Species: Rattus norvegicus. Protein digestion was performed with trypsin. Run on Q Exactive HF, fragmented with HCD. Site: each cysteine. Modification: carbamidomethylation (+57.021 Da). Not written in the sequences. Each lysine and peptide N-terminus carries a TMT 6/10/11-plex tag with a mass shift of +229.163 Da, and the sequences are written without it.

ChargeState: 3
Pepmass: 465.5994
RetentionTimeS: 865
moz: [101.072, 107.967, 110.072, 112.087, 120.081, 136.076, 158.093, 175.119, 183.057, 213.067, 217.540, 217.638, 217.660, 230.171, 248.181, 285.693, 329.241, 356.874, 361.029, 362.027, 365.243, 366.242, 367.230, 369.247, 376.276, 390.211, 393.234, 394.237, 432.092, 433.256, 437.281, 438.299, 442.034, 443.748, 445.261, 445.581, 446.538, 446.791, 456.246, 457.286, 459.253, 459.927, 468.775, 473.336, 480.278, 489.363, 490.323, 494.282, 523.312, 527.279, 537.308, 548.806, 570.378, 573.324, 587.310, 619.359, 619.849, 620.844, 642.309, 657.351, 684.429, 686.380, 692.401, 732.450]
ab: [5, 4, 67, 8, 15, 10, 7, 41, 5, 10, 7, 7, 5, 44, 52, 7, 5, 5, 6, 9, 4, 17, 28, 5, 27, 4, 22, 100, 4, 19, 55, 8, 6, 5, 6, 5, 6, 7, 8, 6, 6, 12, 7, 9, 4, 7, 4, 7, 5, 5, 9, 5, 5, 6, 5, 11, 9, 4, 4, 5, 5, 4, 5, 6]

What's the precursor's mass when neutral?
1393.776 Da, from (m/z − 1.00728) × 3.

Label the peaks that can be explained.
175.119 y1; 459.253 y3; 587.310 y4; 686.380 y5; 468.775 b6++; 537.308 b7++; 158.093 y1-NH3; 692.401 b4-NH3; 459.927 precursor-NH3+++; 101.072 imm Q; 110.072 imm H; 112.087 imm R-NH3; 120.081 imm F; 230.171 intact tag

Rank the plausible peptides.
RPPEVQHFR (high)

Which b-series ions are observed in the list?
b6 and b7.

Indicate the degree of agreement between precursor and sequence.
With a calculated m/z of 465.6000, the error comes to -1.3 ppm.